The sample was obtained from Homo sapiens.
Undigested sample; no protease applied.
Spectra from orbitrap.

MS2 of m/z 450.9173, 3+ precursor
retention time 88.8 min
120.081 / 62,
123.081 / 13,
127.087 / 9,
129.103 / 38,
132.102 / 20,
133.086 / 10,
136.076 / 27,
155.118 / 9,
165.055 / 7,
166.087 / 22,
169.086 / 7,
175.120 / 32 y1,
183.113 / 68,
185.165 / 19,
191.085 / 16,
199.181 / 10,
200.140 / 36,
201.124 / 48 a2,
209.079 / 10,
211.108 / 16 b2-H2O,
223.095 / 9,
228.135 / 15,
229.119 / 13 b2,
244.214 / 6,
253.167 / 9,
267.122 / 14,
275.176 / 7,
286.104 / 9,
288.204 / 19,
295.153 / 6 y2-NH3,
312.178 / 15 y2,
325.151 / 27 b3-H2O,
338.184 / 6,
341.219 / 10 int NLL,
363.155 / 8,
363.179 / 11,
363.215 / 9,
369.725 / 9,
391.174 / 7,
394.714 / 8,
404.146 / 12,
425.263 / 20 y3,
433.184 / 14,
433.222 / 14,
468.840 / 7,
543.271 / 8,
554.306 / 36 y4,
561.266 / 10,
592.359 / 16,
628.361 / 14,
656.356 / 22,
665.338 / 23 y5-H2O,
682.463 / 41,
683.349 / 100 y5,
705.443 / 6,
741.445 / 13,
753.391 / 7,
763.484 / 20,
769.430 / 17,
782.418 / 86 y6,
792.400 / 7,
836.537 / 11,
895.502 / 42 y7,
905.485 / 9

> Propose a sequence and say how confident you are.
  EVNLLVEEIHR (confident)

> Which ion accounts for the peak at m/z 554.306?
The ion at m/z 554.306 is y4, corresponding to the last 4 residues (EIHR), charge 1+.

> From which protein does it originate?
Costars family protein ABRACL (ABRACL, Q9P1F3), residues 6 to 16.

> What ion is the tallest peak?
Peak m/z 683.349 -> y5: the last 5 residues (EEIHR), charge 1+.